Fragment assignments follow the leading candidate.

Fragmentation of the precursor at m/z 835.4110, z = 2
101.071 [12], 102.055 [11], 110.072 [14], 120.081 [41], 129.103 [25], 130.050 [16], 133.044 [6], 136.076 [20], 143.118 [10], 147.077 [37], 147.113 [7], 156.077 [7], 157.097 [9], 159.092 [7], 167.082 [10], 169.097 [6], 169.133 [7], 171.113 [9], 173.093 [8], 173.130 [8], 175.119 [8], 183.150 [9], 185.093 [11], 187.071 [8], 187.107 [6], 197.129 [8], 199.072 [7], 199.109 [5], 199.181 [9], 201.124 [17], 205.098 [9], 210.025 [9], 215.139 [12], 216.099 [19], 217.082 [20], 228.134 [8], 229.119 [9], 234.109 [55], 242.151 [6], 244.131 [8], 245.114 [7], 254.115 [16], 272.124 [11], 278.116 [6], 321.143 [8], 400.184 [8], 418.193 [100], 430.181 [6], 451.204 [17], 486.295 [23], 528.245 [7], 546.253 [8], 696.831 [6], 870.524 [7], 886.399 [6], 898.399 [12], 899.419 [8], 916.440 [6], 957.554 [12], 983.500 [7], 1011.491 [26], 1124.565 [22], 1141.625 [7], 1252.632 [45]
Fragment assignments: 418.193 (y4), 234.109 (y2), 1252.632 (b11), 120.081 (immonium F), 147.077 (y1), 1011.491 (b9), 1124.565 (b10), 217.082 (y2-NH3), 216.099 (y2-H2O), 201.124 (int(DL-CO)), 130.050 (y1-NH3), 254.115 (int(PSS-H2O)), 110.072 (immonium H), 101.071 (immonium Q), 898.399 (b8), 272.124 (int(PSS)), 185.093 (int(PS)), 102.055 (immonium E), 167.082 (int(PS-H2O)), 205.098 (b2), 157.097 (int(PS-CO)), 229.119 (int(DL)), 400.184 (y4-H2O), 546.253 (y5), 321.143 (y3), 187.071 (int(GE)), 983.500 (a9), 528.245 (y5-H2O), 242.151 (int(LQ))
Shortlist:
1. FGEADLQHILQPSSQ (confidence 99%)
Modified residues: none
Theoretical neutral mass: 1668.8107 Da
Precursor mass error: -2.0 ppm
Matched intensity: 65%
Cleavages seen: 8 of 14
Protein match: Uncharacterized protein (Mp_5g05300, A0AAF6BF65)
Position in protein: 375-389

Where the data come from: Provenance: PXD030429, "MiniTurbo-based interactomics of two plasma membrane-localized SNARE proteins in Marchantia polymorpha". Sample: Marchantia polymorpha. Proteins were cut into peptides with trypsin. Mass spectrometer: Q Exactive. Fragmentation method: HCD.